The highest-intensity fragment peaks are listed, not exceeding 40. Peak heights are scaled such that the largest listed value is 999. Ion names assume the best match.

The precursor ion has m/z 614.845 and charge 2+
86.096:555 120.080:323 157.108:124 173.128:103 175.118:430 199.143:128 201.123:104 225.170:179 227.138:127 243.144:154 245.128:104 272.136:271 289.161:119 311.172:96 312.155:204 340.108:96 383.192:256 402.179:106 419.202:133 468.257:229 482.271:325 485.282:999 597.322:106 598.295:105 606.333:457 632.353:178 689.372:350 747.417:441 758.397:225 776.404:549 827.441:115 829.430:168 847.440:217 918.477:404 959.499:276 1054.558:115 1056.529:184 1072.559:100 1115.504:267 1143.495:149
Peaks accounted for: 86.096 (imm. L/I), 606.333 (prec-NH3^2), 747.417 (y6), 175.118 (y1), 482.271 (b4), 959.499 (y8), 272.136 (y2-NH3), 157.108 (y1-H2O), 289.161 (y2), 827.441 (b7), 1054.558 (b9)
Call: RIPDMTIINR 0.99
Elemental formula: C52H93N17O15S
Intensity explained: 34%
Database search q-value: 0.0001
Measured neutral mass: 1227.675 Da
Order not shown by the fragments: R1-I2, P3-D4, M5-I7

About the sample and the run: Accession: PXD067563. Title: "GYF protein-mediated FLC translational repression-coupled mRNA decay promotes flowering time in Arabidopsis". Organism(s): Arabidopsis thaliana. Digestion: trypsin. The peptide ions were fragmented by HCD; the mass spectrometer was Orbitrap Eclipse.